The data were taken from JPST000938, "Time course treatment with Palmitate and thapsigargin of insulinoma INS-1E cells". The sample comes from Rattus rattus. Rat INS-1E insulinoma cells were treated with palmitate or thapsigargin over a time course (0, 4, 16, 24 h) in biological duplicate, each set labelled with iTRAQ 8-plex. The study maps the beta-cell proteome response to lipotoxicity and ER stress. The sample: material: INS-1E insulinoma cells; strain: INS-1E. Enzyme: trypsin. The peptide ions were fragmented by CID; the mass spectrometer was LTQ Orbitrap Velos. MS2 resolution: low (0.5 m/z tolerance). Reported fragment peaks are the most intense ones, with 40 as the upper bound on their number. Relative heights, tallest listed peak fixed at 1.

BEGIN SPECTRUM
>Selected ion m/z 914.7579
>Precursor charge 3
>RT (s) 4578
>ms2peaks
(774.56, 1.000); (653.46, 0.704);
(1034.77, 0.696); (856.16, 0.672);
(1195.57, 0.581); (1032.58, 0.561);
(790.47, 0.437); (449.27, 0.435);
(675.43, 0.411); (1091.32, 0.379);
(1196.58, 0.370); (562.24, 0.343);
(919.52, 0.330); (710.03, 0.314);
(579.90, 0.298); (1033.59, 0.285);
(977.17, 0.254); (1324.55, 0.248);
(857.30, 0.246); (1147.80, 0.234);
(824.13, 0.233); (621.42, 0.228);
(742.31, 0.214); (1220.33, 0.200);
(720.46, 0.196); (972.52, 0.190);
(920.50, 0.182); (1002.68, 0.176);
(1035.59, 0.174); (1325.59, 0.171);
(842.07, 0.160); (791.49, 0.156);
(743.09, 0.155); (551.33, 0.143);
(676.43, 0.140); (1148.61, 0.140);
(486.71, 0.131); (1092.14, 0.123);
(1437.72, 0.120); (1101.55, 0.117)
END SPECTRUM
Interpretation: [iTRAQ8plex]-GQTEHDEGM[Oxidation]LEYLEDIIGC[Carbamidomethyl]GR
Reliability: very strong, 99%
Other candidates: none found
PTMs: an iTRAQ 8-plex tag on the N-terminus, oxidation on M9 and carbamidomethylation on C19
Molecular formula: C107[13C]7H180N31[15N]O42S2
Calculated mass: 2741.2579 Da
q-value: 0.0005
Precursor neutral mass: 2741.252 Da
Order not shown by the fragments: G1-E4, H5-D6, G18-R21
Peak labels:
449.27  y(4)
486.71  b(6)++
551.33  b(7)++
562.24  y(5)
579.90  b(8)++
653.46  b(9)++
675.43  y(6)
676.43  y(6) iso1
710.03  b(10)++
720.46  b(4)
774.56  b(11)++
790.47  y(7)
791.49  y(7) iso1
856.16  b(12)++
919.52  y(8)
920.50  y(8) iso1
972.52  b(6)
977.17  b(14)++
1032.58  y(9)
1033.59  y(9) iso1
1034.77  b(15)++
1091.32  b(16)++
1101.55  b(7)
1147.80  b(17)++
1195.57  y(10)
1196.58  y(10) iso1
1324.55  y(11)
1325.59  y(11) iso1
1437.72  y(12)